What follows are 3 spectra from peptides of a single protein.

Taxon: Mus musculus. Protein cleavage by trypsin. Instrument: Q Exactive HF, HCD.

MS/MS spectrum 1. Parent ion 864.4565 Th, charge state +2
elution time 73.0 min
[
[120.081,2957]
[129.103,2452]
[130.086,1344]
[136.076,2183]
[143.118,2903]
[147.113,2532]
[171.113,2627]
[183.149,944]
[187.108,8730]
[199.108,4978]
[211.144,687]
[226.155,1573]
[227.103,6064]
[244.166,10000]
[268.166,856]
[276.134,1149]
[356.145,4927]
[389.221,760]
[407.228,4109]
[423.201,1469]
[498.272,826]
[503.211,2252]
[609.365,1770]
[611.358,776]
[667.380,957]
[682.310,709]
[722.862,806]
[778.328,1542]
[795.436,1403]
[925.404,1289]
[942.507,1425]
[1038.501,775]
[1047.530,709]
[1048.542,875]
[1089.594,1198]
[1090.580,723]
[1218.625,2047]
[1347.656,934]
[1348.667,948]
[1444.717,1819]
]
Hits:
1. GLIPEEFFQFLYPK	99%
Fragment annotation:
147.11 y1
244.17 y2
407.23 y3
667.38 y5
795.44 y6
942.51 y7
1218.63 y9
1347.66 y10
1444.72 y11
722.86 y11++
171.11 b2
129.10 y1-H2O
130.09 y1-NH3
226.16 y2-H2O
389.22 y3-H2O
143.12 a2
183.15 internal IP-CO
199.11 internal PE-CO
211.14 internal IP
227.10 internal PE
276.13 internal FQ
356.15 internal PEE
423.20 internal FFQ
503.21 internal PEEF
120.08 imm. F
136.08 imm. Y
1348.67 y10 isotope

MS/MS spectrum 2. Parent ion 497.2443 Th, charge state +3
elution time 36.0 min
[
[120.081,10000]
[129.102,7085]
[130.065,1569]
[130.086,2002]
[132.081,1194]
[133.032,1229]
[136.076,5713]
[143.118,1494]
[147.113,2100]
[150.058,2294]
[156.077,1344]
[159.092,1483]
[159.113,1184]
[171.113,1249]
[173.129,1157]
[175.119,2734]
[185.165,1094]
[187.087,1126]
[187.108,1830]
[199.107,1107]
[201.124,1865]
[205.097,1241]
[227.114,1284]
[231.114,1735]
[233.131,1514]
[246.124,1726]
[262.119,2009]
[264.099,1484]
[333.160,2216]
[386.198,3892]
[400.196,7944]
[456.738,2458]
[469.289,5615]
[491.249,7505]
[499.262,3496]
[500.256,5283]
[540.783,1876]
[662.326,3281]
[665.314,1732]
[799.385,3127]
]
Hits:
1. NRLDYHISVQNM	99%
Fragment annotation:
150.06 y1
264.10 y2
499.26 b4
662.33 b5
799.39 b6
400.20 b6++
456.74 b7++
500.26 b8++
540.78 b9-H2O++
159.11 internal SV-CO
173.13 internal IS-CO
187.11 internal SV
201.12 internal IS
136.08 imm. Y

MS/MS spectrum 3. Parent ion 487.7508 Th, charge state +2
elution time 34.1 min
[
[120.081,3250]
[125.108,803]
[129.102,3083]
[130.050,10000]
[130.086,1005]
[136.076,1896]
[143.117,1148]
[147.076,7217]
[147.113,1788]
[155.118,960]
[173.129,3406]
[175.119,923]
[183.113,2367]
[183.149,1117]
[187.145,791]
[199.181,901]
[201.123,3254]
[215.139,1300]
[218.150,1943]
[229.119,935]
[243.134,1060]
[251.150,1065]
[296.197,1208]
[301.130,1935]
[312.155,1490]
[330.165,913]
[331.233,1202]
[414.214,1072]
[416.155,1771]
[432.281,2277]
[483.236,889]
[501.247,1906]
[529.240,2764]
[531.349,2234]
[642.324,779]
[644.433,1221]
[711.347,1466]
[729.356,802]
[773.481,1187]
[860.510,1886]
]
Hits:
1. LDYHISVQ	98%
Fragment annotation:
147.08 y1
229.12 b2
529.24 b4
642.32 b5
729.36 b6
130.05 y1-NH3
711.35 b6-H2O
201.12 a2
501.25 a4
414.21 internal YHI
416.16 internal DYH
136.08 imm. Y

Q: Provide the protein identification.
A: ATP synthase peripheral stalk subunit b, mitochondrial (Atp5pb, Q9CQQ7).

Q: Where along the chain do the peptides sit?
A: GLIPEEFFQFLYPK (57-70), NRLDYHISVQNM (195-206), LDYHISVQ (197-204).

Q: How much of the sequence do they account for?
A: The protein has 256 residues and they cover 26 of them (10%).